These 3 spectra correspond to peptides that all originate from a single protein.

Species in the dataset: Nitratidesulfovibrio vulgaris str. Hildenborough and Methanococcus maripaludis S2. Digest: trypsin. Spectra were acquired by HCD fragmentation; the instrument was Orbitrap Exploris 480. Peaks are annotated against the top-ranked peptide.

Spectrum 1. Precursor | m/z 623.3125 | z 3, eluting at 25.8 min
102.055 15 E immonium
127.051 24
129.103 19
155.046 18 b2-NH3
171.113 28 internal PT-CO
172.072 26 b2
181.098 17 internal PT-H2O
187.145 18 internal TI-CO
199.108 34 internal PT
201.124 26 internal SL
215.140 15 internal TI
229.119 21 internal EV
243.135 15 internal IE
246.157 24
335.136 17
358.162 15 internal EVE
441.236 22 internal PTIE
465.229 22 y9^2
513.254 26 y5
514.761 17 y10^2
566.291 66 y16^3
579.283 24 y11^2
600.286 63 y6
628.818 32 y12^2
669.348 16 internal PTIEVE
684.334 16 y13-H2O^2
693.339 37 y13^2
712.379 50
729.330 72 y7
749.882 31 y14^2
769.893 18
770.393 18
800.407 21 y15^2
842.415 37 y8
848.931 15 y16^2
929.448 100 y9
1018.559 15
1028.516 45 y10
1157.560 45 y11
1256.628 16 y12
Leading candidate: GNPTIEVEVSLESGHSGR [firm]

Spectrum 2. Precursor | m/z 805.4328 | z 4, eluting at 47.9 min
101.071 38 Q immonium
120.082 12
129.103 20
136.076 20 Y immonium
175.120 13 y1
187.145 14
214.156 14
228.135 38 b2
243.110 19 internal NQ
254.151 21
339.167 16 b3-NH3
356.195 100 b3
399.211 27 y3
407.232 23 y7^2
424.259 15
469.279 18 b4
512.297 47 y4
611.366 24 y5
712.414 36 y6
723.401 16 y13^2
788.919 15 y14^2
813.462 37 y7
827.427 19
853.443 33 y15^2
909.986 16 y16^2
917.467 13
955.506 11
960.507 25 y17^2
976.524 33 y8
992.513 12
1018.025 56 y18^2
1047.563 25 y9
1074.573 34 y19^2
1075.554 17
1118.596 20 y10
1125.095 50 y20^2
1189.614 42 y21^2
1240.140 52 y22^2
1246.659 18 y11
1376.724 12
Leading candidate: LNQIGTLTETLDTIEMAKQAAYTTVISHR [firm]

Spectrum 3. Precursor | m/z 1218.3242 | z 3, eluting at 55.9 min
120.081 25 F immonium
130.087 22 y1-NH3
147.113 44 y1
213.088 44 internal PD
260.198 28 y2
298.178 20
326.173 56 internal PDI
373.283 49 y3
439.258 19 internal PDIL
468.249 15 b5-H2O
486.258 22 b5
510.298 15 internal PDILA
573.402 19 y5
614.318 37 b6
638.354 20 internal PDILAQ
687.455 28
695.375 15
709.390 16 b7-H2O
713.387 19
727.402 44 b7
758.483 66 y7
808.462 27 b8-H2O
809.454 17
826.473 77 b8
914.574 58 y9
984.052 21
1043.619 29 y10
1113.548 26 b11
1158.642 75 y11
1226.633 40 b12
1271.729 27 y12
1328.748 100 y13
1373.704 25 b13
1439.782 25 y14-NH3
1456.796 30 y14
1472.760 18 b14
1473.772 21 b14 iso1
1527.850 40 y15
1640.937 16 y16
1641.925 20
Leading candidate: LGDTVQLVGDDIFVTNPDILAQGIDEGVANSILIK [firm]

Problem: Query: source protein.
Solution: Enolase (eno, Q72F92, Nitratidesulfovibrio vulgaris).

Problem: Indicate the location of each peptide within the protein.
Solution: GNPTIEVEVSLESGHSGR (17-34), LGDTVQLVGDDIFVTNPDILAQGIDEGVANSILIK (303-337), LNQIGTLTETLDTIEMAKQAAYTTVISHR (338-366).

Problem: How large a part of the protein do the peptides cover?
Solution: 19% of the sequence (82 out of 437 residues).